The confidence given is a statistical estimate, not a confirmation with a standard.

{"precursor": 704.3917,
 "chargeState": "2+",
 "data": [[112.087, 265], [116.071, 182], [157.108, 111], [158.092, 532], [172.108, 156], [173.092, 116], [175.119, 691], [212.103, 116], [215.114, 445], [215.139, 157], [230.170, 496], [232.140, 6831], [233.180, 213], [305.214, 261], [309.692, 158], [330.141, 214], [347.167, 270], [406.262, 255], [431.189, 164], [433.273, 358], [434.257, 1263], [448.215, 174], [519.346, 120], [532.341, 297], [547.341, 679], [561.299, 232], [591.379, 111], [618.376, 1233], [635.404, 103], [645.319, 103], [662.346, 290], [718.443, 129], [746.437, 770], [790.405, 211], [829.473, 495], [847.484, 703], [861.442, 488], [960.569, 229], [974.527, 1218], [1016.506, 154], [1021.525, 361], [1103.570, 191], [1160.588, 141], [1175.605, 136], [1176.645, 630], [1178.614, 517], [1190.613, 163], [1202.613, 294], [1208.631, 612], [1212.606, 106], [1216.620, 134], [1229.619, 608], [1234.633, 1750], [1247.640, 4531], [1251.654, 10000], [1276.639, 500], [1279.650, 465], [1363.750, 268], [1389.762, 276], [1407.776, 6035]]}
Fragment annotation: 175.119 is y1, 232.140 is y2, 347.167 is y3, 448.215 is y4, 561.299 is y5, 662.346 is y6, 790.405 is y7, 861.442 is y8, 974.527 is y9, 434.257 is b1, 547.341 is b2, 618.376 is b3, 746.437 is b4, 847.484 is b5, 960.569 is b6, 1176.645 is b8, 157.108 is y1-H2O, 158.092 is y1-NH3, 215.114 is y2-NH3, 330.141 is y3-NH3, 431.189 is y4-NH3, 645.319 is y6-NH3, 829.473 is b5-H2O, 406.262 is a1, 519.346 is a2, 718.443 is a4, 1407.776 is parent, 112.087 is imm(R-NH3), 305.214 is tag ion
Candidate sequences:
1. [TMTpro]-ELAQTLTDGR (prob. 0.99)
Chemical formula: C53[13C]7H103N15[15N]2O21
Theoretical neutral mass: 1406.7690 Da
Precursor mass error: -0.1 ppm
Intensity explained: 51%
Cleavages seen: 9 of 9
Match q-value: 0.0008
Protein match: Dystrophin-like (LOC103062955, A0A9F5MVI1)
Protein positions: 1203-1212
Protein's organism: Python bivittatus
Order not shown by the fragments: none

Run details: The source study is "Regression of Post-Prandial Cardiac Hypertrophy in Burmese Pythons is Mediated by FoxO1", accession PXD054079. Sample source (organism): Python bivittatus. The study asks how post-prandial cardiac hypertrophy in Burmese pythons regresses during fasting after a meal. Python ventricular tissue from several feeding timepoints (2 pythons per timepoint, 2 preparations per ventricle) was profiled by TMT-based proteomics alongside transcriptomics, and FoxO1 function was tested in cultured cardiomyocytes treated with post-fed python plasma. The sample: material: heart ventricle tissue; mixed: pooled feeding timepoints (TMT multiplex). Protease for the digest: trypsin. Mass spectrometer: Q Exactive HF-X. Processing: isotope clusters collapsed and converted to charge 1; other peaks left as measured.